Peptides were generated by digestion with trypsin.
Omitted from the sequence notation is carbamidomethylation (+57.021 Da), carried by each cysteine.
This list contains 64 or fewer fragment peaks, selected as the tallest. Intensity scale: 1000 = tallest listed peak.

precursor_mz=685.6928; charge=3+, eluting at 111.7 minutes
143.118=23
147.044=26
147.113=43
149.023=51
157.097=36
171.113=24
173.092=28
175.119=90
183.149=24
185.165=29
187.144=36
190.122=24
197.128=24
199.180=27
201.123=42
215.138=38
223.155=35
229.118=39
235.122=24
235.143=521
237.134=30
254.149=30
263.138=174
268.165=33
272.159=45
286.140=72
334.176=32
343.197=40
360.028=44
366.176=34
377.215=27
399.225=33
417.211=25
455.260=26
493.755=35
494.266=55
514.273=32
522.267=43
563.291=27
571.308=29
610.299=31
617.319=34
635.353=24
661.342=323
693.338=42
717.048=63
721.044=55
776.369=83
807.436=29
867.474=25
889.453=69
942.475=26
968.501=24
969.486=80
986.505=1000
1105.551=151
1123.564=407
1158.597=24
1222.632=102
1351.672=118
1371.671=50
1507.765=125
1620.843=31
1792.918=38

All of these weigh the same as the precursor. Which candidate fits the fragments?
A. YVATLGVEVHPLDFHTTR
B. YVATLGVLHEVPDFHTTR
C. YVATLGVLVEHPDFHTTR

A, namely YVATLGVEVHPLDFHTTR.

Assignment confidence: firm
Fragment assignments: 143.118 internal VA-CO | 157.097 internal GV | 171.113 internal VA | 173.092 internal AT | 175.119 y1 | 187.144 internal TL-CO | 197.128 internal TL-H2O | 201.123 internal VE-CO | 215.138 internal TL | 229.118 internal VE | 235.143 a2 | 237.134 internal VH | 254.149 internal VAT-H2O | 263.138 b2 | 272.159 internal VAT | 286.140 internal GVE | 334.176 b3 | 343.197 internal ATLG | 366.176 internal EVH | 377.215 y3 | 399.225 internal LGVE | 417.211 b4-H2O | 493.755 y8++ | 514.273 y4 | 610.299 internal PLDFH | 661.342 y5 | 776.369 y6 | 889.453 y7 | 968.501 y8-H2O | 969.486 y8-NH3 | 986.505 y8 | 1105.551 y9-H2O | 1123.564 y9 | 1222.632 y10 | 1351.672 y11 | 1507.765 y13 | 1620.843 y14 | 1792.918 y16